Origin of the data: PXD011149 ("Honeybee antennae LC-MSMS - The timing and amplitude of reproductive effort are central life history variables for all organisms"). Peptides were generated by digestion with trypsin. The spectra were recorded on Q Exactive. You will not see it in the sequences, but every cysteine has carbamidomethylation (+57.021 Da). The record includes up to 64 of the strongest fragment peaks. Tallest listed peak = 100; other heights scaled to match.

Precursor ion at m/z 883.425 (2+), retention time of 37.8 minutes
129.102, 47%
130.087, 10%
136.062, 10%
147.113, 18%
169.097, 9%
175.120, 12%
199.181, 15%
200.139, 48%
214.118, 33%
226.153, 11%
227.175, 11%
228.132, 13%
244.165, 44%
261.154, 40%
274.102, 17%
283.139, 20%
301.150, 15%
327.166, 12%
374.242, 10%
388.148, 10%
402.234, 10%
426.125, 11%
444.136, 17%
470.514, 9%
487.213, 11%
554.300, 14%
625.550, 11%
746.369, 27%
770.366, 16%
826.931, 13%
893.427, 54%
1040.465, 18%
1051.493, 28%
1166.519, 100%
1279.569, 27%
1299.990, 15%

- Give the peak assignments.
  y1 +K	147.113
y2 +P	244.165
y4 +SA	402.234
y8	746.369
y9 +F	893.427
y11 +SA	1051.493
y12 +D	1166.519
b2 +VN	214.118
b3 +S	301.150
b5 +AD	487.213
y1-H2O	129.102
y1-NH3	130.087
y2-H2O	226.153
b3-H2O	283.139
internal AP	169.097
internal SAD	274.102
internal NSAD	388.148

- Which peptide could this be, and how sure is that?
  * VNSADIDSAFGSAESAPK (0.90)